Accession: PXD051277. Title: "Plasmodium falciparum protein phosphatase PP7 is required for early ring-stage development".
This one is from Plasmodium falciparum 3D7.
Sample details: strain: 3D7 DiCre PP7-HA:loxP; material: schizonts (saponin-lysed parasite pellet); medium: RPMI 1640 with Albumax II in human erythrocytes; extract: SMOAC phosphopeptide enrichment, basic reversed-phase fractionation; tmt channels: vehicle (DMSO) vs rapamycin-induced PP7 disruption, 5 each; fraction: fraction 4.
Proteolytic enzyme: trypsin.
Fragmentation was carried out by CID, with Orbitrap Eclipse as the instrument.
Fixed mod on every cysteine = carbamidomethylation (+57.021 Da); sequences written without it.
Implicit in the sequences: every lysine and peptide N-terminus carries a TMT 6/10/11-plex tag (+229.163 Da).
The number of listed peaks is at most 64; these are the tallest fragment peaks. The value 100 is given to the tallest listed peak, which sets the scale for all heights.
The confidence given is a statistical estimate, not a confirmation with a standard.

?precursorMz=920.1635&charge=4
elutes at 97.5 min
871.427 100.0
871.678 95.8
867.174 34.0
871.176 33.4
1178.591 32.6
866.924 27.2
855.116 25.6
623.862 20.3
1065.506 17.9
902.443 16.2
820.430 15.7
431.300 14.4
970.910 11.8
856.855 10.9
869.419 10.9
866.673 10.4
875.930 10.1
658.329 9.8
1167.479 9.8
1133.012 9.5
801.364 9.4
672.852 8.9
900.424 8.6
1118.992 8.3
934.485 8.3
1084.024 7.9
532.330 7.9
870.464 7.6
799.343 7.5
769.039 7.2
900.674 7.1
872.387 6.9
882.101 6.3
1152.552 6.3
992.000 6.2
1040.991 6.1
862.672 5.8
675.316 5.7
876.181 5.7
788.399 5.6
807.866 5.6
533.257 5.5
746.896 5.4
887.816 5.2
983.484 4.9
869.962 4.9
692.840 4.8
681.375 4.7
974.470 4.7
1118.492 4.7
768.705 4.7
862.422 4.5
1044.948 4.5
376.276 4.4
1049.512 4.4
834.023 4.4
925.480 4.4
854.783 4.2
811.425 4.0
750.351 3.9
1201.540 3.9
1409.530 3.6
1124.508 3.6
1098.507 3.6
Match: DESNLNYLHS[Phospho]DDEVFMDNS[Phospho]SDQKK
Est. probability: 0.75
Next best: DESNLNYLHS[Phospho]DDEVFMDNSS[Phospho]DQKK [0.20]
The peaks do not settle the modification site.
Species: Plasmodium falciparum
Ions assigned (top candidate): 1178.591 is b(8) | 623.862 is y(7)-H3PO4^2 | 1065.506 is b(7) | 902.443 is b(6) | 820.430 is y(10)-H3PO4^2 | 431.300 is y(3)^2 | 970.910 is b(14)^2 | 856.855 is b(12)^2 | 869.419 is y(10)^2 | 658.329 is b(9)^2 | 1167.479 is b(17)^2 | 1133.012 is y(15)-H3PO4^2 | 672.852 is y(7)^2 | 1118.992 is b(17)-H3PO4^2 13C | 934.485 is y(12)-H3PO4^2 | 532.330 is y(5)^2 | 870.464 is y(11)-H3PO4^2 13C | 799.343 is b(11)^2 | 872.387 is b(13)-H3PO4^2 | 992.000 is y(13)-H3PO4^2 | 1040.991 is y(13)^2 | 675.316 is b(4) | 788.399 is b(5) | 807.866 is b(12)-H3PO4^2 | 746.896 is y(9)-H3PO4^2 | 983.484 is y(12)^2 | 869.962 is y(11)-H3PO4^2 | 692.840 is b(10)-H3PO4^2 | 681.375 is y(8)-H3PO4^2 | 974.470 is y(12)-H2O^2 | 1118.492 is b(17)-H3PO4^2 | 376.276 is y(1) | 1049.512 is y(14)-H3PO4^2 | 834.023 is y(16)^3 | 750.351 is b(11)-H3PO4^2 | 1201.540 is y(16)-H3PO4^2 | 1098.507 is y(14)^2